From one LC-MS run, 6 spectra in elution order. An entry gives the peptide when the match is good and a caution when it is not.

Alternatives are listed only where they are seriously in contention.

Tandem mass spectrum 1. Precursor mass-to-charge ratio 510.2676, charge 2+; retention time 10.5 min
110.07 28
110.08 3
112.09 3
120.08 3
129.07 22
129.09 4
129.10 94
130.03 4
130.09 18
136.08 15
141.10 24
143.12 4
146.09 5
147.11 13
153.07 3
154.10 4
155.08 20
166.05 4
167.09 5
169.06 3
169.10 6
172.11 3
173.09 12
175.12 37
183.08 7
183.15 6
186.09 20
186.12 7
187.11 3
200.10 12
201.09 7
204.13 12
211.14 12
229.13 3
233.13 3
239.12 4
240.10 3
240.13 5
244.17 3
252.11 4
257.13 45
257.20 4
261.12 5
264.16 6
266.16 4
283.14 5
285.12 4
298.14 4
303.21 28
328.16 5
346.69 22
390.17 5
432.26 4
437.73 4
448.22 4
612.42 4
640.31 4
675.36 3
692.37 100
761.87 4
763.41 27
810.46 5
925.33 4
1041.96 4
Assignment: AGQAPYEKR
Assignment confidence: firm, 99%
Assignments: immonium R-NH3 112.09; b2 129.07; immonium Y 136.08; AP-CO internal 141.10; AP internal 169.10; QA-CO internal 172.11; y1 175.12; GQ internal 186.09; QA internal 200.10; a3 229.13; PY-CO internal 233.13; b3-H2O 239.12; b3-NH3 240.10; b3 257.13; PY internal 261.12; y2 303.21; b4 328.16; y5^2 346.69; PYE internal 390.17; y3 432.26; y7-NH3^2 437.73; y5 692.37; y6 763.41

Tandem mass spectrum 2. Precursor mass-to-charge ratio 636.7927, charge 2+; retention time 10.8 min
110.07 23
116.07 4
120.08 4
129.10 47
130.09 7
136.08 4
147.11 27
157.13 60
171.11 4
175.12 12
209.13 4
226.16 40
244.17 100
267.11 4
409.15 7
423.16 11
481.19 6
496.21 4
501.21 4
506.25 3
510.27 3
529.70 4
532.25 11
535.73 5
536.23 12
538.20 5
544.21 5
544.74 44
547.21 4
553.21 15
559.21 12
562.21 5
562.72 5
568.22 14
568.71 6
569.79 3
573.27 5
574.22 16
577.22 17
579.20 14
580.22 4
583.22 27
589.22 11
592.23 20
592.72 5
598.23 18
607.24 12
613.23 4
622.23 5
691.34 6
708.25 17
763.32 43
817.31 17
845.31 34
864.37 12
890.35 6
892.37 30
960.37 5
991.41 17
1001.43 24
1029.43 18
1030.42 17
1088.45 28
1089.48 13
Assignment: ALPTENDEHPK with a sodium ion in place of a proton (+21.982 Da); the site is not settled
Assignment confidence: good, 90%
Assignments: immonium H 110.07; y1-H2O 129.10; y1-NH3 130.09; y1 147.11; a2 157.13; y2-H2O 226.16; y2 244.17; EH internal 267.11; y8^2 496.21; y4 510.27; y9-H2O^2 535.73; y9-NH3^2 536.23; y9^2 544.74; PTE(+21.98)ND internal 579.20; PTE(+21.98)NDE internal 708.25; b7 763.32; a8 864.37; y7 890.35; b8 892.37; y8 991.41; a9 1001.43; b9 1029.43; y9 1088.45

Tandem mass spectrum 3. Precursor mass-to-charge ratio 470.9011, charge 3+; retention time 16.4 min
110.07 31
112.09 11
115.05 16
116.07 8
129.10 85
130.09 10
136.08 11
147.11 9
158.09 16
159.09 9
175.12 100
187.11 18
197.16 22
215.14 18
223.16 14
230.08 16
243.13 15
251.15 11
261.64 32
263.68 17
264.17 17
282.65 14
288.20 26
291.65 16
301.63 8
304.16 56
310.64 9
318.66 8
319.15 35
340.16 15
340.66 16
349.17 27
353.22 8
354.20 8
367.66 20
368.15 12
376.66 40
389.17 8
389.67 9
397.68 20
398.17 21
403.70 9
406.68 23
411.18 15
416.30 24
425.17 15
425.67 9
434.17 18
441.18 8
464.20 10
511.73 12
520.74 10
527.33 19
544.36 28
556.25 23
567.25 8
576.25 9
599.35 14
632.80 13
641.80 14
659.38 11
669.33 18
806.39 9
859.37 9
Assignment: KLEIDDDQKLR plus a calcium ion in place of two protons (+37.947 Da), site not determined
Assignment confidence: good, 90%
Assignments: immonium R-NH3 112.09; y1-NH3 158.09; y1 175.12; LE-CO internal 215.14; LE internal 243.13; y4-NH3^2 264.17; y2 288.20; b3-H2O 353.22; b3-NH3 354.20; b6-H2O^2 367.66; b6^2 376.66; y6-H2O^2 397.68; y6-NH3^2 398.17; y6^2 406.68; y3 416.30; b7-H2O^2 425.17; b7^2 434.17; y7^2 464.20; y8-H2O^2 511.73; y8^2 520.74; y4-NH3 527.33; y4 544.36; y9-H2O^2 576.25; y10-H2O^2 632.80; y10^2 641.80; y5 659.38

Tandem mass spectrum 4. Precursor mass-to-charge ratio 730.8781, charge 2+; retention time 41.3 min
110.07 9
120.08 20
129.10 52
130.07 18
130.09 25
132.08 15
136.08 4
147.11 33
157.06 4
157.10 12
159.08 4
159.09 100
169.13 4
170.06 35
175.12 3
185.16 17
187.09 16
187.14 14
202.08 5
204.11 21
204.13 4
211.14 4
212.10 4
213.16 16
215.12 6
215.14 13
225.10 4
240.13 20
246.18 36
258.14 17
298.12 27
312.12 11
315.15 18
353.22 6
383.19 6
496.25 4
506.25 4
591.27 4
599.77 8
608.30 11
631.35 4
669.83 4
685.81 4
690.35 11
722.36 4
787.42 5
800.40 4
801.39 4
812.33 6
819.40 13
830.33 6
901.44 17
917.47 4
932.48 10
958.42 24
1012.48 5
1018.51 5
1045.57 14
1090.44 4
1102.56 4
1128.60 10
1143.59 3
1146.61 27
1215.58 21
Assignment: WQTLIEAHVDVK plus a sodium ion in place of a proton (+21.982 Da), site not determined
Assignment confidence: good, 90%
Assignments: immonium H 110.07; y1-H2O 129.10; y1-NH3 130.09; y1 147.11; immonium W 159.09; TL-CO internal 187.14; TL internal 215.14; y2 246.18; b2-NH3 298.12; b2 315.15; y3 383.19; b10-NH3^2 599.77; y6 690.35; y7-H2O 801.39; y7 819.40; y8 932.48; y9 1045.57; y10-H2O 1128.60; y10 1146.61; b10 1215.58

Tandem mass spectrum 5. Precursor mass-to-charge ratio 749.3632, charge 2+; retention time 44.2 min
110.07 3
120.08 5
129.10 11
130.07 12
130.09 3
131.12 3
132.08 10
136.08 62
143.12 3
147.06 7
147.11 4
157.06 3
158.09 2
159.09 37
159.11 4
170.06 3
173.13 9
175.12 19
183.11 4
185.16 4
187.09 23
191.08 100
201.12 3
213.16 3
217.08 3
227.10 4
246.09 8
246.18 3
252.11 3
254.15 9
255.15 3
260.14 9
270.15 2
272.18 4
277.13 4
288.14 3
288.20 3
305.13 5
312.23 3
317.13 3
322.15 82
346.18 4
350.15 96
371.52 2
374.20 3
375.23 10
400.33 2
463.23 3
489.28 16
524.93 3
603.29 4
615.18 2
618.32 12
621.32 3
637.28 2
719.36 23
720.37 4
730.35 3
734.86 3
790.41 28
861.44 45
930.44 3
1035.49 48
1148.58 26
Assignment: YWLC(+71.04)AATENSIR
Assignment confidence: good, 90%
Assignments: immonium Y 136.08; y1-NH3 158.09; immonium W 159.09; SI-CO internal 173.13; y1 175.12; SI-H2O internal 183.11; SI internal 201.12; C(+71.04)A internal 246.09; LC(+71.04)-CO internal 260.14; LC(+71.04) internal 288.14; y2 288.20; C(+71.04)AA internal 317.13; a2 322.15; b2 350.15; y3 375.23; b3 463.23; y4 489.28; y5 618.32; b4 637.28; y6 719.36; y7 790.41; y8 861.44; y9 1035.49; y10 1148.58

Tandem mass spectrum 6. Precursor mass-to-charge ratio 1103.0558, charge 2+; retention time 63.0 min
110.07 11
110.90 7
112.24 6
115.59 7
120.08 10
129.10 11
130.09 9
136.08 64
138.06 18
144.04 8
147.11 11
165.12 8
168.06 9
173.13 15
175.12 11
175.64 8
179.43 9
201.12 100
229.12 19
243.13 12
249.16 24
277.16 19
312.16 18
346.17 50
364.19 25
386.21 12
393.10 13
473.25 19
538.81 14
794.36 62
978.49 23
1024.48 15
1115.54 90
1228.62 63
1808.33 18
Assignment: LYSLEANSVIHALC(+71.04)FSPNR
Assignment confidence: fair, 75%
Assignments: immonium H 110.07; immonium F 120.08; immonium Y 136.08; SL-CO internal 173.13; y1 175.12; SL internal 201.12; LE internal 243.13; a2 249.16; b2 277.16; b3-H2O 346.17; b3 364.19; y3 386.21; y4 473.25; y6 794.36; y8 978.49; y9 1115.54; y10 1228.62

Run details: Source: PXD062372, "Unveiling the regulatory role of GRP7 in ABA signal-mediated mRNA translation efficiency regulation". Source organism: Arabidopsis thaliana. The study examines how abscisic acid signalling regulates mRNA translation efficiency in Arabidopsis through the RNA-binding proteins GRP7 and GRP8. In this proteomics part, FLAG-tagged ribosomal protein eL18 was immunoprecipitated from transgenic seedlings to identify ribosome-associated proteins, with wild-type Col-0 seedlings as the negative control. The sample: material: seedlings, 3 days old; strain: Col-0; genotype: pACTIN2::FLAG-eL18y transgenic; extract: anti-FLAG immunoprecipitate; method: in-gel digest, nanoLC-MS/MS Q Exactive. The proteins were cleaved with trypsin. Ion dissociation was performed by HCD.